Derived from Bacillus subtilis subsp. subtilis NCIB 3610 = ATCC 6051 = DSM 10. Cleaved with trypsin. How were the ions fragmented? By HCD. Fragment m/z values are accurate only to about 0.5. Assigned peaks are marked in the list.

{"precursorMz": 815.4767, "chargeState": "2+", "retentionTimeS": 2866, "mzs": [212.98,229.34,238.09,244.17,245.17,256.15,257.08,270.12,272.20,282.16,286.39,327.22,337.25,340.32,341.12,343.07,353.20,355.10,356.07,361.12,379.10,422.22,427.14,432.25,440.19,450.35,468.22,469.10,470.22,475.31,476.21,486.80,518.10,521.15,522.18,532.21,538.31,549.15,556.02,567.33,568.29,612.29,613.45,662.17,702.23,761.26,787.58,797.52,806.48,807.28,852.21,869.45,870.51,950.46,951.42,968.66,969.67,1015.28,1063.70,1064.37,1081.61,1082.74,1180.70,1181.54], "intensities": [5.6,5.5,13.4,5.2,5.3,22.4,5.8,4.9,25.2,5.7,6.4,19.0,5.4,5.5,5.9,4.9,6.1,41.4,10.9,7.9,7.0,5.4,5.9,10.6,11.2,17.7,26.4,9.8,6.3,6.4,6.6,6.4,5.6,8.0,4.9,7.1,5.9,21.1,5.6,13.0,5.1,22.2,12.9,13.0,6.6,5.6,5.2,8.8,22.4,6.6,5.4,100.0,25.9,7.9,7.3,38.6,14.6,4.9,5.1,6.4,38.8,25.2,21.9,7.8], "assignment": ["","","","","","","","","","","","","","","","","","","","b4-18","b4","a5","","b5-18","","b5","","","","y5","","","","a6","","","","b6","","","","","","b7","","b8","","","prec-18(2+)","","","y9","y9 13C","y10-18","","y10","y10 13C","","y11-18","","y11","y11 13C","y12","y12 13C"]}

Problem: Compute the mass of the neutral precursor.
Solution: The m/z less the proton mass (1.00728), all multiplied by 2, is 1628.939 Da.

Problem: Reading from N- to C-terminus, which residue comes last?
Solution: Residue: arginine (R).

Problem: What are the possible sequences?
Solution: GHPSAVIVPALIASAAR [99%]

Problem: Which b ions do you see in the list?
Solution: b4, b5, b6, b7 and b8.

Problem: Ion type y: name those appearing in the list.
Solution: y5, y9, y10, y11 and y12.

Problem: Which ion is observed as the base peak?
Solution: At m/z 869.45: y9, corresponding to the last 9 residues (PALIASAAR), charge 1+.